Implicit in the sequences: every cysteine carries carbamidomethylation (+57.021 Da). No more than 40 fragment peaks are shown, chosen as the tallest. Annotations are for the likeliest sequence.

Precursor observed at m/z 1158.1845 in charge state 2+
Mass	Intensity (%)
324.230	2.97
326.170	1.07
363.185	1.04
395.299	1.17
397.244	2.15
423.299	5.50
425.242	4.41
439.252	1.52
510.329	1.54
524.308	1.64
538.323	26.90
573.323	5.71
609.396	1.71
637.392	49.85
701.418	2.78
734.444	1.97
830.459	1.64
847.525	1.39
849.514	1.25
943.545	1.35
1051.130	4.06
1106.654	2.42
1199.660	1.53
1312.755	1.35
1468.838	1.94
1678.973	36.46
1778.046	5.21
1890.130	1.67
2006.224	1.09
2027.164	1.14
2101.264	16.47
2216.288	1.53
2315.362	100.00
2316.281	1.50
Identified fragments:
363.185	y3 +SEK
573.323	y5 +PI
701.418	y6 +K
830.459	y7 +E
943.545	y8 +I
1199.660	y11 +NAA
1312.755	y12 +L
1468.838	y14 +GV
1678.973	y16 +PI
1778.046	y17 +V
2101.264	y20 +PLL
1051.130	y20++
2216.288	y21 +D
425.242	b4
538.323	b5 +L
637.392	b6 +V
734.444	b7 +P
847.525	b8 +I
397.244	a4
510.329	a5
609.396	a6
2315.362	precursor
324.230	int PLL
326.170	int DPL
423.299	int PLLV
439.252	int DPLL
Proposed sequence: VDPLLVPIGVLNAAIEKPISEK - 99%
Theoretical neutral mass: 2314.3512 Da; Precursor mass error: +1.4 ppm; Explained intensity: 96%; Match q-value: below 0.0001; Neutral mass: 2314.354 Da; Residues the ladder does not order: P3-L4, G9-V10, N12-A14, P18-I19, S20-K22

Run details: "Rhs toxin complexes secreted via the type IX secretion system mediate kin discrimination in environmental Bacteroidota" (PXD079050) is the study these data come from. organism=Chryseobacterium nematophagum. Sample details: material: culture supernatant (secreted proteins); time: overnight culture; extract: TCA precipitation. Proteins were cut into peptides with trypsin. Acquisition instrument: timsTOF HT.